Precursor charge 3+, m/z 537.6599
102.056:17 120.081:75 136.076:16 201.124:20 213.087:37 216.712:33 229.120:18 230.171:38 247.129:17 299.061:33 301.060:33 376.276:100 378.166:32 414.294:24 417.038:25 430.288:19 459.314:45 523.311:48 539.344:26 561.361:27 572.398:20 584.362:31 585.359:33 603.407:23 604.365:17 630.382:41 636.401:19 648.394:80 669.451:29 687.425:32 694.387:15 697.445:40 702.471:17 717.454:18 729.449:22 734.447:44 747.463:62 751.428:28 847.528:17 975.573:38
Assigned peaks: 376.276 [y1]; 523.311 [y2]; 636.401 [y3]; 751.428 [y4]; 414.294 [b2]; 561.361 [b3]; 648.394 [b4]; 747.463 [b5]; 975.573 [b7]; 459.314 [y2-CH4SO]; 572.398 [y3-CH4SO]; 687.425 [y4-CH4SO]; 630.382 [b4-H2O]; 729.449 [b5-H2O]; 201.124 [int. LD-CO]; 229.120 [int. LD]; 120.081 [imm(F)]; 230.171 [tag ion]
Peptide: (tmt)-AIFSVLDLM(ox)K(tmt)
Assignment confidence: confident, 99%
Elemental formula: C69[13C]8H129N13[15N]2O19S
Matched intensity: 56%
Species: Rattus norvegicus

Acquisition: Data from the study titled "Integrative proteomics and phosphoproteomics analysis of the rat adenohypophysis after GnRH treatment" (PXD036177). The sample was taken from Rattus norvegicus. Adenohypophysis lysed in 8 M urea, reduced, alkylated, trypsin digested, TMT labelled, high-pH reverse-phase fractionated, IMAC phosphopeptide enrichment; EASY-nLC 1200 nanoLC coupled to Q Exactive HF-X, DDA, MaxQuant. Conditions of this sample: material: adenohypophysis; multiplexed conditions: negative control and GnRH (gonadorelin) treated. The proteins underwent trypsin digestion. MS/MS fragmentation: HCD.